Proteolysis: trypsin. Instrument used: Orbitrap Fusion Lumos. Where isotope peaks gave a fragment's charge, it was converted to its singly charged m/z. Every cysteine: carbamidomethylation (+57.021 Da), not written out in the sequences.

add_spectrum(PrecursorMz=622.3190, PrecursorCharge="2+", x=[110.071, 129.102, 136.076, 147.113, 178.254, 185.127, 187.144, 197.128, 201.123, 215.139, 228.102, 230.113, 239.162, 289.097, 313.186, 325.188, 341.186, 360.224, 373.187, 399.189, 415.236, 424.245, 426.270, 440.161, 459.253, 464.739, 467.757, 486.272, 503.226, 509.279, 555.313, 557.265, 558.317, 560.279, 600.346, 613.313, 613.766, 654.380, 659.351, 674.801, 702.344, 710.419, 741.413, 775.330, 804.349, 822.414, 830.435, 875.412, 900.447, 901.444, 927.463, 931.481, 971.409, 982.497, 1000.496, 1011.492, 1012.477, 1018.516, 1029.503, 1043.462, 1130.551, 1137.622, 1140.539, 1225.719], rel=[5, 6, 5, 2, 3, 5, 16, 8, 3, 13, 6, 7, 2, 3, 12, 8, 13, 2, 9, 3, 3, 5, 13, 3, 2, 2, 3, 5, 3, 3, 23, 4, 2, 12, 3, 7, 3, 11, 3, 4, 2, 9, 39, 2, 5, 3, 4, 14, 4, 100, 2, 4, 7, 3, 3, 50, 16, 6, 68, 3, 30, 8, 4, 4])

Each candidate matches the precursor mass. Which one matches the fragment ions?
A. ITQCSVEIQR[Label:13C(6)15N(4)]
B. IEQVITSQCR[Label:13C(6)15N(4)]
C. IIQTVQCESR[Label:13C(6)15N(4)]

Option A. The counts of b and y ions that match are 11 for A, 2 for B and 2 for C.

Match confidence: very strong
Ions assigned: 901.444 y7, 1029.503 y8, 1011.492 y8-H2O, 741.413 y6, 1130.551 y9, 555.313 y4, 1012.477 y8-NH3, 187.144 a2, 426.270 y3, 215.139 b2, 313.186 y2, 654.380 y5, 325.188 b3-H2O, 197.128 b2-H2O, 613.313 parent-H2O^2, 230.113 TQ internal, 185.127 y1, 557.265 y9-NH3^2, 503.226 b4, 289.097 QC internal